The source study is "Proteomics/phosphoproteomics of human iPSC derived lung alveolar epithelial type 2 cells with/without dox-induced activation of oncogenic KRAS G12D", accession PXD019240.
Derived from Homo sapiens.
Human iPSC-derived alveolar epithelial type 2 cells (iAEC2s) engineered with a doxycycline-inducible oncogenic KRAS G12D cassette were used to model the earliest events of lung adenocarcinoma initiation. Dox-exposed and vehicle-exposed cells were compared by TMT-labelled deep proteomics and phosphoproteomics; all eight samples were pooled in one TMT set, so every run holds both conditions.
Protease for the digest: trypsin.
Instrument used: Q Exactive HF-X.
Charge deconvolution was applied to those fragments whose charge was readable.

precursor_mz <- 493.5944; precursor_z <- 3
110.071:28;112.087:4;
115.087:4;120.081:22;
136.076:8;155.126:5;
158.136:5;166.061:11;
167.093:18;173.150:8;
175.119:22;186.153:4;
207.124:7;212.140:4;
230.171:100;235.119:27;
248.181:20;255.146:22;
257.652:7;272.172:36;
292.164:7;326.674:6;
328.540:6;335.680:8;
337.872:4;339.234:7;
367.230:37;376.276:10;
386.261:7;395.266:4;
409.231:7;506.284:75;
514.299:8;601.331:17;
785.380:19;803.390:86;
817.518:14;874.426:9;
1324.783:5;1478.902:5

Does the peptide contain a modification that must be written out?
Yes, it has a TMT 6/10/11-plex tag on the N-terminus.

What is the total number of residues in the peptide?
Length: 11 residues.

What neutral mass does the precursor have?
In daltons, 1477.761, from (m/z − 1.00728) × 3.

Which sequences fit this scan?
1. [TMT6plex]-HFSSDAVPHPR | confident

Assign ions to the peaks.
* 110.07 = immonium H
* 112.09 = immonium R-NH3
* 120.08 = immonium F
* 175.12 = y1
* 207.12 = int PH-CO
* 230.17 = intact tag
* 235.12 = int PH
* 255.15 = y2-NH3
* 257.65 = b2^2+
* 272.17 = y2
* 292.16 = b3-H2O^2+
* 335.68 = b4-H2O^2+
* 339.23 = a1
* 367.23 = b1
* 409.23 = y3
* 506.28 = y4
* 514.30 = b2
* 601.33 = b3
* 785.38 = b5-H2O
* 803.39 = b5
* 874.43 = b6

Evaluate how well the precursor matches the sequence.
The m/z should be 493.5949 in theory, so the error is -1.0 ppm.

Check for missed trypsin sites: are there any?
None present.

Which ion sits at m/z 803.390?
The signal at m/z 803.390 is annotated b5: the first 5 residues (HFSSD), charge 1+.

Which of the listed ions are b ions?
b1, b2, b3, b5 and b6.